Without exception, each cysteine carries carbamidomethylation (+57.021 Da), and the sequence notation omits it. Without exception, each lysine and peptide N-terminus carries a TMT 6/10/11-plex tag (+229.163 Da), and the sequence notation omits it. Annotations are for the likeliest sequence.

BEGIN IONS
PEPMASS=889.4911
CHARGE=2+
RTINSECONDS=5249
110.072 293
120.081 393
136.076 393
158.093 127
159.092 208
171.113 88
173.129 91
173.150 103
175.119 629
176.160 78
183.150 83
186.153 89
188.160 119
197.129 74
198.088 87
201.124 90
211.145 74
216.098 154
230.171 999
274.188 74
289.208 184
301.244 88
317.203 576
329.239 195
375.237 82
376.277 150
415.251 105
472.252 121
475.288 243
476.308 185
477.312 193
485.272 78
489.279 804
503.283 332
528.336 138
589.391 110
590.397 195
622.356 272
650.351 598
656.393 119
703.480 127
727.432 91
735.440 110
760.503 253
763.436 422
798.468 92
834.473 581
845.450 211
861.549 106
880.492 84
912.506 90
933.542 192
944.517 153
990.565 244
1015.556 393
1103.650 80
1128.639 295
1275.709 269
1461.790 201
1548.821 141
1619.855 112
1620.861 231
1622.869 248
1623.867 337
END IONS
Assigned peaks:
ion	m/z
imm(F)	120.081
y(1)-NH3	158.093
imm(W)	159.092
int. AV	171.113
int. TV-CO	173.129
y(1)	175.119
int. NT-H2O	198.088
int. TV	201.124
int. NT	216.098
intact tag	230.171
y(2)	274.188
a(1)	289.208
b(1)	317.203
y(3)	375.237
y(4)-NH3	472.252
a(2)	475.288
b(2)-H2O	485.272
y(4)	489.279
b(2)	503.283
a(3)	622.356
b(3)	650.351
a(4)	735.440
b(4)	763.436
b(5)	834.473
y(8)	845.450
p-H2O²⁺	880.492
b(6)	933.542
y(9)	944.517
b(7)	990.565
y(10)	1015.556
b(8)	1103.650
y(11)	1128.639
y(12)	1275.709
y(13)	1461.790
Ranked matches:
* SWFLAVGLADNTVR, 0.99
Backbone bonds with an ion: 12 of 13
Protein: Splicing factor 3B subunit 3 (Sf3b3, Q9W0M7)
Taxon: Drosophila melanogaster
Observed mass: 1776.968 Da

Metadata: This one is from Drosophila melanogaster. Sample conditions: extract: iPOND streptavidin pull-down of EdU-labelled nascent chromatin; multiplexed conditions: EdU pulse and thymidine chase replicates. Proteolytic enzyme: trypsin. The peptide ions were fragmented by HCD.